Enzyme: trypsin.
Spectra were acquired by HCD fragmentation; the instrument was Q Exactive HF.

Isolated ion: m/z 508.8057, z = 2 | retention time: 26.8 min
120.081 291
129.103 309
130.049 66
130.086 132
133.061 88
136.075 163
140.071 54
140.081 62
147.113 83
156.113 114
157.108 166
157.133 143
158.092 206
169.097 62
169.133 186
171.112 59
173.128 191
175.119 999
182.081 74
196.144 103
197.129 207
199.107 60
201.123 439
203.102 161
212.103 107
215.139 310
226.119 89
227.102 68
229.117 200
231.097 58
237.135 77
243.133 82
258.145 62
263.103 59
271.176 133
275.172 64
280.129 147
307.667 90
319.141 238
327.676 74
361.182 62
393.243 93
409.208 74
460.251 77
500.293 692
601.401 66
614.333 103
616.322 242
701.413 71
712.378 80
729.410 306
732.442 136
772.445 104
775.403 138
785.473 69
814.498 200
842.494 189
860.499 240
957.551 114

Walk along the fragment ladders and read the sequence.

Neutral mass 1015.597 Da (precursor m/z 508.8057, 2+).

y ladder from the C-terminus, baseline water + proton = 19.018:
y1 175.119: +156.101 = R
y 601.401: +426.282 = a gap of unknown composition
y 732.442: +131.041 = M
y 860.499: +128.057 = Q
What remains between the final y ion and the whole peptide (MH+)? 156.11 = R

b ladder, read from the N-terminal end, beginning with a proton (1.007):
b 616.322: +615.315 = a gap of unknown composition
b 729.410: +113.088 = L/I
b 842.494: +113.084 = L/I
Subtracting water and the last b ion from MH+: 156.10 = R

Joining the ladders at b 616.322 and y 601.401: 200.11 = a gap (could be L/I + S, or T + V, in either order)

Combined: RQM(200.11 Da)LLR. These steps give only the mass of each gap. Each L may be isoleucine.

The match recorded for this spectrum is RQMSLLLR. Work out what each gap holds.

SL accounts for the 200.11 gap (calc. 200.116).
Calculated mass 1015.596 Da; observed 1015.597 Da.

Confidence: 99%
Fragment annotation:
- 157.11: y_1-H2O
- 158.09: y_1-NH3
- 175.12: y_1
- 271.18: y_2-NH3
- 500.29: precursor-NH3^2
- 601.40: y_5
- 616.32: b_5
- 701.41: a_6
- 712.38: b_6-NH3
- 729.41: b_6
- 732.44: y_6
- 814.50: a_7
- 842.49: b_7
- 860.50: y_7